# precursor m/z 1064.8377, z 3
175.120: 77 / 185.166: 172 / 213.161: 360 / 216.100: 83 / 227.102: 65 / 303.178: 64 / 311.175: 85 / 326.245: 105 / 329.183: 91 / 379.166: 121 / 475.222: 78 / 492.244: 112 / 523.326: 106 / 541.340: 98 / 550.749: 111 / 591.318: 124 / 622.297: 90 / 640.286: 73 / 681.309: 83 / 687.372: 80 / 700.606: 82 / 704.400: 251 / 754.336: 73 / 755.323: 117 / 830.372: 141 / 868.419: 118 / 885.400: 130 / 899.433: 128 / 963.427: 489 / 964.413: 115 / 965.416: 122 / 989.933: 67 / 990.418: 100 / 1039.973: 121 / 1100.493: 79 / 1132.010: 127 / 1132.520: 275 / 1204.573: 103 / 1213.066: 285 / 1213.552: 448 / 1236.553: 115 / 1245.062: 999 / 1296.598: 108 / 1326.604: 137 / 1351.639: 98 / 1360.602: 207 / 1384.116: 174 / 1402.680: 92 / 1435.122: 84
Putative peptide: LVITNYPEGQVEDINFPYHPEDTAM[Oxidation]GAR [90%]
Calculated monoisotopic mass: 3191.4870 Da
Error: +1.3 ppm
Bonds covered: 13 of 27
Protein match: Glutamine--tRNA ligase (glnS, A0A4P6I5M8)
Position in protein: 362-389
Order not fixed by the main ion series: L1-V2, T4-N5, P7-E8, G9-V11, E12-N15, P17-Y18, P20-D22, T23-M25, G26-A27
Identified fragments:
175.120 y1
185.166 a2
213.161 b2
216.100 internal-TN
227.102 internal-PE
303.178 y3
311.175 internal-ITN-H2O
326.245 b3
329.183 internal-ITN
379.166 internal-TNY
523.326 b5-H2O
541.340 b5
550.749 y10 2+
622.297 y6
687.372 b6-NH3
704.400 b6
754.336 y13 2+
963.427 y9
989.933 y17 2+
1100.493 y10
1132.010 y20 2+
1132.520 y20 2+ M+1
1213.066 y22-CH4SO 2+
1236.553 y22-NH3 2+
1245.062 y22 2+
1296.598 y12-CH4SO
1326.604 y23 2+
1360.602 y12

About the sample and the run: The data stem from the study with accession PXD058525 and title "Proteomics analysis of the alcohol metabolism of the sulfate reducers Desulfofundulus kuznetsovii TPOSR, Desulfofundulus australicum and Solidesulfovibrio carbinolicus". For digestion, trypsin was used. Instrument used: Orbitrap Exploris 480. Fragmentation used: HCD.